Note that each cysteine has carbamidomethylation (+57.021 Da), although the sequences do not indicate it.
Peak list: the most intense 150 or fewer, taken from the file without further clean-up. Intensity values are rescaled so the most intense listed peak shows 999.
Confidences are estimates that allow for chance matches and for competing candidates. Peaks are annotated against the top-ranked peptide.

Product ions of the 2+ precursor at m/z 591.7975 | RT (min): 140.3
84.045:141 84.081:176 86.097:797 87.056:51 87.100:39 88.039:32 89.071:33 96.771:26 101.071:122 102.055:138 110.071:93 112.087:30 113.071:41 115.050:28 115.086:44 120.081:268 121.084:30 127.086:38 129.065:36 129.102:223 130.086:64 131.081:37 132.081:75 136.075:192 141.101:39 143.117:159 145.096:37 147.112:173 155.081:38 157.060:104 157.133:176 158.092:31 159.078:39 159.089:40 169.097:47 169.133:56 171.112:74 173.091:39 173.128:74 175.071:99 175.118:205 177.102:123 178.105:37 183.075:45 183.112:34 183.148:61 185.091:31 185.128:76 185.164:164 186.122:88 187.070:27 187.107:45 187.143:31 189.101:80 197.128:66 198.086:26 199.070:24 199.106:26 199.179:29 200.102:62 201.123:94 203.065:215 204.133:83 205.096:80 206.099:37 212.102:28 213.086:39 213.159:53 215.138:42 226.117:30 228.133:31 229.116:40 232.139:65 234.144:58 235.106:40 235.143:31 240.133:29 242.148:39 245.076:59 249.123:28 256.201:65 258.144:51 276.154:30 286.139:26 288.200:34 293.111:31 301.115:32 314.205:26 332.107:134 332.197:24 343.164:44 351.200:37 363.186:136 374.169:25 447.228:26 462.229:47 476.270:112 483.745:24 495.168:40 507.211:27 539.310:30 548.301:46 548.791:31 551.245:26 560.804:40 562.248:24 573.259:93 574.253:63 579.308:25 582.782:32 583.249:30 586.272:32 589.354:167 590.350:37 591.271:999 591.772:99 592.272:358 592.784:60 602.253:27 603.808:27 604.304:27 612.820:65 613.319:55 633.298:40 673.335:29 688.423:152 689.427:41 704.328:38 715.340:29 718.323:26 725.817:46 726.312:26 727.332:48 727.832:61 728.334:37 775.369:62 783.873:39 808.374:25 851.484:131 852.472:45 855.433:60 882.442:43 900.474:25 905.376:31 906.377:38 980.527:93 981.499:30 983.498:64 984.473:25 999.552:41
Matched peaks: 147.112 -> y1 +K, 276.154 -> y2 +E, 363.186 -> y3 +S, 476.270 -> y4 +L, 589.354 -> y5 +L, 688.423 -> y6 +V, 851.484 -> y7 +Y, 980.527 -> y8 +E, 203.065 -> b2 +SD, 332.107 -> b3 +E, 495.168 -> b4 +Y, 129.102 -> y1-H2O, 130.086 -> y1-NH3, 258.144 -> y2-H2O, 175.071 -> a2, 314.205 -> internal LLS, 84.045 -> Imm-E-H2O, 84.081 -> Imm-K-NH3, 86.097 -> Imm-L/I, 88.039 -> Imm-D, 102.055 -> Imm-E, 136.075 -> Imm-Y, 87.100 -> Imm-L/I isotope, 689.427 -> y6 isotope
Likeliest peptide: SDEYVLLSEK - very high
Modified residues: none | Elemental formula: C52H83N11O20 | Explained intensity: 31% | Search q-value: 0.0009

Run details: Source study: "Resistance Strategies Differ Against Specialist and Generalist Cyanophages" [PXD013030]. The peptides result from digestion with trypsin. These are HCD spectra acquired on Q Exactive.